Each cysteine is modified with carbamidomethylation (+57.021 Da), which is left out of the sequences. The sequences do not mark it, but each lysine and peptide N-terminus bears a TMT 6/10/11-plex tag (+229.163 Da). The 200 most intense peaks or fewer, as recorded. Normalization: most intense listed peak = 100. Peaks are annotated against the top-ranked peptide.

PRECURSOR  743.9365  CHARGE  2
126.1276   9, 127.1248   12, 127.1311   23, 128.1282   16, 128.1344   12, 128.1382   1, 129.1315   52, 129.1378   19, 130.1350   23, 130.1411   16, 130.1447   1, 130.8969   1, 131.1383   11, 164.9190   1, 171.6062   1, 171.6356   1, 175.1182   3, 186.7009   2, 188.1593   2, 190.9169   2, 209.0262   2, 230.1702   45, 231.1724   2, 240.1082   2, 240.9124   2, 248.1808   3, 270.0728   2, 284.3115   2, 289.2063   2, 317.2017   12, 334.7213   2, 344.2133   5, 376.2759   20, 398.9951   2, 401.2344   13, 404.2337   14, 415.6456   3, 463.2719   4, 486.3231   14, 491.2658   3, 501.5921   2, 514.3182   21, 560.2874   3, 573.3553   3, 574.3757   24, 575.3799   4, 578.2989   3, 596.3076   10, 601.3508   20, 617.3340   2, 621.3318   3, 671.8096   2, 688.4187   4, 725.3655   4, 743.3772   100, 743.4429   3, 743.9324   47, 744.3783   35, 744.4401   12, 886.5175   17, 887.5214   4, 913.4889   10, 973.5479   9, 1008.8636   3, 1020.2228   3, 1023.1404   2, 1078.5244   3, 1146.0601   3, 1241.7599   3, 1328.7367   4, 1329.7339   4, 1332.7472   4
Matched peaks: reporter ion at 129.1315 | p^2+ at 743.9324 | cleaved tag at 230.1702 | y3 at 574.3757 | reporter ion at 127.1311 | reporter ion at 130.1350 | b3 at 514.3182 | b4 at 601.3508 | y1 at 376.2759 | reporter ion at 129.1378 | y6 at 886.5175 | reporter ion at 128.1282 | reporter ion at 130.1411 | a3 at 486.3231 | b2 at 401.2344 | p^2+ iso1 at 744.4401 | reporter ion at 128.1344 | reporter ion at 127.1248 | reporter ion at 131.1383 | b7 at 913.4889 | reporter ion at 126.1276 | y7 at 973.5479 | b1 at 344.2133 | y4 at 688.4187 | y3 iso1 at 575.3799 | y6 iso1 at 887.5214 | a4 at 573.3553 | cleaved tag iso1 at 231.1724 | reporter ion at 130.1447 | reporter ion at 128.1382
Candidate: NGISPTNPTK (confidence 99%)
Calculated mass: 1485.8557 Da
Intensity explained: 64%
Cleavages seen: 7 of 9
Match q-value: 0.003
Order not fixed by the main ion series: P5-T6, P8-T9

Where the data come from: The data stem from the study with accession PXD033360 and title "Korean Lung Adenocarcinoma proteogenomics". The biological source of the sample is Homo sapiens. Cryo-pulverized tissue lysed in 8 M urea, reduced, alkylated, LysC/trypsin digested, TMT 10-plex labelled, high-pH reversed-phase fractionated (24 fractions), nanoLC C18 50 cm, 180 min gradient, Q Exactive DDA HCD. Experimental condition: material: lung tissue; clinical group: never-smoker lung adenocarcinoma without EGFR or ALK alteration; extract: tryptic peptides, high-pH reversed-phase fraction, global proteome; fraction: 24. The proteins had been digested by trypsin. Fragment spectra were generated by HCD and measured on Q Exactive.